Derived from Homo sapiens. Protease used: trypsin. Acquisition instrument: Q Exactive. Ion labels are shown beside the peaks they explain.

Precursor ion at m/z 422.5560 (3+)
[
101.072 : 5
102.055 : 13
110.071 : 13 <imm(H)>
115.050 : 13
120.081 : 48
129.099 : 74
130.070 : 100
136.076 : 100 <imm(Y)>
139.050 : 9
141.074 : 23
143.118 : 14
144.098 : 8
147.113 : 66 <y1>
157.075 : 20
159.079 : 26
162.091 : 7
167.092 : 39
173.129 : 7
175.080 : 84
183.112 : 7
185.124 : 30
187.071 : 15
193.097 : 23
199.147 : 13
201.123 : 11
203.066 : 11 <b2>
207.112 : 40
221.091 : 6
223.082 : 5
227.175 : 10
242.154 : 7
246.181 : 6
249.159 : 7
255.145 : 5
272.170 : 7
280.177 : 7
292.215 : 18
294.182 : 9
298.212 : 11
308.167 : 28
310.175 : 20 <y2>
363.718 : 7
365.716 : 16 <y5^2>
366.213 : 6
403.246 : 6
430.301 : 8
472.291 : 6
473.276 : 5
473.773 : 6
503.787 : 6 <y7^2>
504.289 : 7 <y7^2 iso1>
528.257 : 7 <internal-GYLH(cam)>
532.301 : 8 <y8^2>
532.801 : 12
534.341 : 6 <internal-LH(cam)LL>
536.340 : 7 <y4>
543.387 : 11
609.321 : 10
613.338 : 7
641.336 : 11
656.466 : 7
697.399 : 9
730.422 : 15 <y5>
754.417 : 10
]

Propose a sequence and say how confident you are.
DSGYLH(cam)LLYK 0.90

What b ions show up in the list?
b2.

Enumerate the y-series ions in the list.
y1, y2, y4, y5, y7 and y8.